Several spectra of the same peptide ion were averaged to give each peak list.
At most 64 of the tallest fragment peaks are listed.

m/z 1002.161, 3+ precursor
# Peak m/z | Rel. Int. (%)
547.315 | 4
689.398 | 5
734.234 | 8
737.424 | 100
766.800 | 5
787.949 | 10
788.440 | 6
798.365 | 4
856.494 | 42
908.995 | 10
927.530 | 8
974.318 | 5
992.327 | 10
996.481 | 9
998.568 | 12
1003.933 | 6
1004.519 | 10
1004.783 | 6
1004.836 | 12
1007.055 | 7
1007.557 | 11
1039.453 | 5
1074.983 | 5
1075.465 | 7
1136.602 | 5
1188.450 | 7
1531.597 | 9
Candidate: DTESDGEGSNPVGGGATPPPLAAAPVVC(+57.02)LLR
Reliability: 90%
Mods: carbamidomethylation on C28; Monoisotopic mass: 3003.4608 Da
Ions assigned:
y7 856.494
y8 927.530
y9 998.568
y14++ 737.424
y15++ 787.949
y19++ 908.995
y21++ 1007.055
b7 734.234
b10 992.327
b12 1188.450
b17 1531.597
b10-H2O 974.318
int(PPPLAA) 547.315
y15++ isotope 788.440
y21++ isotope 1007.557

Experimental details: Organism of origin: Zea mays. Peptide fragmentation: CID.